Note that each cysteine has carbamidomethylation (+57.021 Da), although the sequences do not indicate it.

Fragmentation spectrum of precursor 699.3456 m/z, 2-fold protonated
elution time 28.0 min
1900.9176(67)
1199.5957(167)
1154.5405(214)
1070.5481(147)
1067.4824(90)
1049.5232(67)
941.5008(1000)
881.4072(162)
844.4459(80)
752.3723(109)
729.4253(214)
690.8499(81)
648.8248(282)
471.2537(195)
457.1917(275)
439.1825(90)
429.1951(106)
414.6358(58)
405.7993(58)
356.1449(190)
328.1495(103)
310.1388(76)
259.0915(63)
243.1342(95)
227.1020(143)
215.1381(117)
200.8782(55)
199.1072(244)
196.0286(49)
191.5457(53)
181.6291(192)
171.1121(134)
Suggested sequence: TPEEPDGLNNALK 99%
Modifications: none; Molecular formula: C59H96N16O23; Error: -4.8 ppm; Intensity explained: 70%; Cleavages seen: 6 of 12; Source protein: Malate dehydrogenase, mitochondrial (MDH1, P17505); Location: 74-86; Neutral mass: 1396.677 Da
Fragment ions: 729.4253 = y7, 844.4459 = y8, 941.5008 = y9, 471.2537 = y9^2, 1070.5481 = y10, 1199.5957 = y11, 648.8248 = y12^2, 199.1072 = b2, 328.1495 = b3, 457.1917 = b4, 310.1388 = b3-H2O, 439.1825 = b4-H2O, 171.1121 = a2, 429.1951 = a4, 227.1020 = int. PE, 259.0915 = int. EE, 356.1449 = int. PEE

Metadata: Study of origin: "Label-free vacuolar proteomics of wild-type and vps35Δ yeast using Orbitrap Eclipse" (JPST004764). Sample source (organism): Saccharomyces cerevisiae. Recorded for this sample: strain: BY4741; material: isolated vacuoles; genotype: wild type; time: stationary phase. The proteins were cleaved with trypsin. How were the spectra acquired? On Orbitrap Eclipse, using HCD.